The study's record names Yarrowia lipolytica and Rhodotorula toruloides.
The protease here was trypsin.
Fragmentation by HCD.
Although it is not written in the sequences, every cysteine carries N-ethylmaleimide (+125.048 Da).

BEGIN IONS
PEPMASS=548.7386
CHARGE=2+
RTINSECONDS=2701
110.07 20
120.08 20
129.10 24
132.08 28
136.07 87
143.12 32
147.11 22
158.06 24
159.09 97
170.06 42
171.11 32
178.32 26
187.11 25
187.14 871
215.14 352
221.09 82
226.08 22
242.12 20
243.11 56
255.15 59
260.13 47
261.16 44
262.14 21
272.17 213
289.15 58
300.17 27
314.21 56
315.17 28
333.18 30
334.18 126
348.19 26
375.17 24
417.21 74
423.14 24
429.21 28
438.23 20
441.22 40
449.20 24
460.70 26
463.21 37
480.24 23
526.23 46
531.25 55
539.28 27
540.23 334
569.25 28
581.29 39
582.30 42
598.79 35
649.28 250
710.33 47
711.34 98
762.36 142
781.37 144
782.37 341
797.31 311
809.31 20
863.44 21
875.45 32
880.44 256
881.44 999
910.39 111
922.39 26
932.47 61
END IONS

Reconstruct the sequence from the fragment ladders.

The precursor m/z of 548.7386 at charge 2+ translates to a neutral mass of 1095.463 Da.

y ladder as read from the C-terminus, with water plus a proton (19.018) as the base:
y1 147.11: +128.09 = K
y2 375.17: +228.06 = C(+125.05)
y4 569.25: +194.08 = maybe G + H; order not shown
y5 797.31: +228.06 = C(+125.05)
y6 910.39: +113.08 = L/I
Delta (MH+ - last y): 186.08 = W

Putting the steps together: WLC{194.08}CK. This is not a full sequence. L = Leu or Ile.

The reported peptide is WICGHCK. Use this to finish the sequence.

194.08 = GH (calculated 194.080)
Total: 1095.463 Da calculated, 1095.463 Da from the precursor.

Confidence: 0.95
Fragment ions:
ion	m/z
precursor-NH3++	540.23
y5+	797.31
a2+	272.17
y6+	910.39
immonium W	159.09
y4+	569.25
b2+	300.17
y2+	375.17
y1-H2O+	129.10
y1+	147.11
immonium H	110.07
Apparently also in the isolation window: TIVAETFADK/2 at m/z 547.79, with b2+ 215.14, y2+ 262.14, b3+ 314.21, y3+ 333.18, y4+ 480.24, y5+ 581.29, y6+ 710.33, y7+ 781.37, y8+ 880.44